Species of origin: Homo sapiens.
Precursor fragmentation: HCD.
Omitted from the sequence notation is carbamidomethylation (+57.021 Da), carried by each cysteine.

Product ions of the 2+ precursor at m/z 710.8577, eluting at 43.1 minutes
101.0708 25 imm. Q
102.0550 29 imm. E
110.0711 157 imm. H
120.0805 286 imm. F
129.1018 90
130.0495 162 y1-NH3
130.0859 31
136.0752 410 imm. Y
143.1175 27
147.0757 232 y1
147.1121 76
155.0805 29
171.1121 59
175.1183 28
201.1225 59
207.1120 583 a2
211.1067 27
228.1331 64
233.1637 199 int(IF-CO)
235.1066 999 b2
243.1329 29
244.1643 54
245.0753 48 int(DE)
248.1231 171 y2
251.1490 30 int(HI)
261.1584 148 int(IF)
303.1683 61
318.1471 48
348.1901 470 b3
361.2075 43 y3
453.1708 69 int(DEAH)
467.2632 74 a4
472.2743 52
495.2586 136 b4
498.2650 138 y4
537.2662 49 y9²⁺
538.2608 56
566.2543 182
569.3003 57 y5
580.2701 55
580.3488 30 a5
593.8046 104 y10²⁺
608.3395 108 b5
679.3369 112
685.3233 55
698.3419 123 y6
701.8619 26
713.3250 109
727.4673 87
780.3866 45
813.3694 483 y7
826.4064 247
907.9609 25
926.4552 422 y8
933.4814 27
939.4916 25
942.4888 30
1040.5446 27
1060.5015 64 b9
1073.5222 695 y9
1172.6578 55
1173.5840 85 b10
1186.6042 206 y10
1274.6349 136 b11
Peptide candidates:
#1 AYIFIDEAHITQ, high
Modifications: none
Intensity explained: 79%
Source protein: Alpha-2-macroglobulin (A2M, P01023)
Location: 1054-1065
Neutral mass: 1419.701 Da
Residues the ladder does not order: A1-Y2